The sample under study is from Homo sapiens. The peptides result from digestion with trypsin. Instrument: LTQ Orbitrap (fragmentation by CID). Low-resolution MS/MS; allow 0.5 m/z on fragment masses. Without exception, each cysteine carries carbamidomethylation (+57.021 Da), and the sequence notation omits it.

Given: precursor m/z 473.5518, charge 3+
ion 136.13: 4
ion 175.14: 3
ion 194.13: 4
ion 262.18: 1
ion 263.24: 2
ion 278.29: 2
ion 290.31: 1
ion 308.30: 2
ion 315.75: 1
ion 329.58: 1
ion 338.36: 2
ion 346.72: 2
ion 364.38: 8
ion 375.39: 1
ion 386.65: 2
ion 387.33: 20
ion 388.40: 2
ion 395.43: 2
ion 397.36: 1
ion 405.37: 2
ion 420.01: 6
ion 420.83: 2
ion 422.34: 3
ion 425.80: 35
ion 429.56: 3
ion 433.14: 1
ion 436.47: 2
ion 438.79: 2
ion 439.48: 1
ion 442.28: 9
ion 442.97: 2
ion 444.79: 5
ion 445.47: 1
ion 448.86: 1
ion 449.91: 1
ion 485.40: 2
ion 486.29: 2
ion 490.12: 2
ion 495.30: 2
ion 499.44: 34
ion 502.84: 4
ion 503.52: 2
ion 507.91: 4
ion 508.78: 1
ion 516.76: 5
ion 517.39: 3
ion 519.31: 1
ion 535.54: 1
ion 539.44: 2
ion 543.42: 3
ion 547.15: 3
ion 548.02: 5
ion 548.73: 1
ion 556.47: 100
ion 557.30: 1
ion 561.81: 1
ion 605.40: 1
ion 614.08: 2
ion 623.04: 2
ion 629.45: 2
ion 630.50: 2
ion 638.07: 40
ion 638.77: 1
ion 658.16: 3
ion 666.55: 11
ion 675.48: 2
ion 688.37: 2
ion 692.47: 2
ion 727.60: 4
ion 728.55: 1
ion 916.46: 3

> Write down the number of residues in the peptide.
Peptide length = 13 residues.

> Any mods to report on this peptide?
No, none.

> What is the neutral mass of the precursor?
1417.634 Da, obtained as 3 × (m/z − 1.00728).

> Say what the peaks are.
b11-H2O 2+	556.47
y9 2+	499.44
y3	387.33
y8 2+	442.28
y7 2+	364.38
y7	727.60
y5	543.42
b4	422.34
b9-NH3	916.46
y1	175.14
b8 2+	438.79
b6	692.47
y3 M+1	388.40
y6	630.50
y7 M+1	728.55

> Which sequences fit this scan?
YGNSNRPSGVPDR (confidence 98%)

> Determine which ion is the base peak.
Ion b11-H2O 2+ is the peak at m/z 556.47: the first 11 residues (YGNSNRPSGVP), charge 2+ after loss of water.

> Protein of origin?
Immunoglobulin lambda variable 1-40 (IGLV1-40, P01703), residues 70 to 82.

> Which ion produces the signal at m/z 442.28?
m/z 442.28 is labelled y8 2+, which refers to the last 8 residues (RPSGVPDR), charge 2+.

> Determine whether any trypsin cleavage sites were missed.
Zero.